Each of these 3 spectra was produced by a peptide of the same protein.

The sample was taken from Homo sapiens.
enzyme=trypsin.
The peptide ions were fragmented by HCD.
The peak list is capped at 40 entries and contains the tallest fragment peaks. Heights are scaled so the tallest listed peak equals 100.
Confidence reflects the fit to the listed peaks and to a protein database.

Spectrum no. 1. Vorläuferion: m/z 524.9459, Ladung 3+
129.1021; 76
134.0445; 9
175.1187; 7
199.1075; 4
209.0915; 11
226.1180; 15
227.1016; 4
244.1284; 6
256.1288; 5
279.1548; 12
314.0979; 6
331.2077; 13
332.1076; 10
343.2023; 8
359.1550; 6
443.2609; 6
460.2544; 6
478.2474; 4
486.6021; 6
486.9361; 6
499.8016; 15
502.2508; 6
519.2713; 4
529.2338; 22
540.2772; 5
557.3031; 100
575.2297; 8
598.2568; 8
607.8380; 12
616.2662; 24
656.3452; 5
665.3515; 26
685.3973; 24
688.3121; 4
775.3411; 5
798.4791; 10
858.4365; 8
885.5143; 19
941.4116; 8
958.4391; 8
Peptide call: N(deam)KDTDISIKPEGVR (confidence 0.99)
Explained peaks: 557.3031 is y5 | 665.3515 is y12++ | 685.3973 is y6 | 885.5143 is y8 | 499.8016 is y9++ | 226.1180 is b2-H2O | 331.2077 is y3 | 607.8380 is y11++ | 279.1548 is y5++ | 798.4791 is y7 | 332.1076 is int(DTD) | 343.2023 is y6++ | 575.2297 is b5 | 175.1187 is y1 | 244.1284 is b2 | 443.2609 is y8++ | 460.2544 is y4 | 314.0979 is int(DTD-H2O) | 359.1550 is b3 | 486.6021 is y13+++ | 486.9361 is y13+++ isotope | 775.3411 is b7 | 540.2772 is y5-NH3 | 656.3452 is y12-H2O++ | 519.2713 is precursor-NH3+++ | 688.3121 is b6 | 227.1016 is b2-NH3

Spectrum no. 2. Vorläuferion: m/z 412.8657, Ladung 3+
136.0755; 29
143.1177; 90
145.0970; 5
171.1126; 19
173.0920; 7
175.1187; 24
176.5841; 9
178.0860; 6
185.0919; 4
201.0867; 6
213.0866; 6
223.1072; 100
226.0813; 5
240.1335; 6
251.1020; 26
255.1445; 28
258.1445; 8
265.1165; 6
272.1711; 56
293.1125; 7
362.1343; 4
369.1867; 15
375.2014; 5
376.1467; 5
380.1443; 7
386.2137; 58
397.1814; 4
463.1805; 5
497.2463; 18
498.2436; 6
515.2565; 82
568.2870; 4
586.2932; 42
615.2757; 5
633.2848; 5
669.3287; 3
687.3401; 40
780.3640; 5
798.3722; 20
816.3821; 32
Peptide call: GLSYETAENPR (confidence 0.99)
Explained peaks: 223.1072 is int(SY-CO) | 143.1177 is a2 | 515.2565 is y4 | 386.2137 is y3 | 272.1711 is y2 | 586.2932 is y5 | 687.3401 is y6 | 816.3821 is y7 | 136.0755 is Y immonium | 255.1445 is y2-NH3 | 251.1020 is int(SY) | 175.1187 is y1 | 798.3722 is y7-H2O | 171.1126 is b2 | 497.2463 is y4-H2O | 369.1867 is y3-NH3 | 258.1445 is b3 | 173.0920 is int(TA) | 380.1443 is int(SYE) | 293.1125 is int(YE) | 265.1165 is int(YE-CO) | 201.0867 is int(AE) | 240.1335 is b3-H2O | 633.2848 is b6-H2O | 145.0970 is int(TA-CO) | 362.1343 is int(SYE-H2O) | 568.2870 is y5-H2O | 669.3287 is y6-H2O

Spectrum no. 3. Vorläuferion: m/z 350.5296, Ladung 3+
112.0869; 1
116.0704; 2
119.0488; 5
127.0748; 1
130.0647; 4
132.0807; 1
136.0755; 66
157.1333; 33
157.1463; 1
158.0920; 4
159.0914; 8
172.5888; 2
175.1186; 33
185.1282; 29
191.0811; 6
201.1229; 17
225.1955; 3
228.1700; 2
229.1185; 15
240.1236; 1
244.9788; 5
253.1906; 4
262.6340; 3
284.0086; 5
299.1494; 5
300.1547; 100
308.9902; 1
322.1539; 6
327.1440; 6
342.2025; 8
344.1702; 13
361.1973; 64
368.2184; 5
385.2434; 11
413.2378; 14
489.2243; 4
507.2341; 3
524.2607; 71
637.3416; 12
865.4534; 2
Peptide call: AIDLLYWR (confidence 0.99)
Explained peaks: 300.1547 is b3 | 524.2607 is y3 | 136.0755 is Y immonium | 361.1973 is y2 | 175.1186 is y1 | 157.1333 is a2 | 185.1282 is b2 | 201.1229 is int(ID-CO) | 229.1185 is int(ID) | 413.2378 is b4 | 344.1702 is y2-NH3 | 637.3416 is y4 | 385.2434 is a4 | 159.0914 is W immonium | 342.2025 is int(IDL) | 158.0920 is y1-NH3 | 262.6340 is y3++ | 507.2341 is y3-NH3 | 172.5888 is y2-NH3++ | 865.4534 is y6 | 112.0869 is R-NH3 immonium

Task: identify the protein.
Reticulon-1 (RTN1, Q16799).

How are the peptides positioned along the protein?
NKDTDISIKPEGVR (224-237), GLSYETAENPR (365-375), AIDLLYWR (589-596).

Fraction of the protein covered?
33 of 776 residues, which is 4%.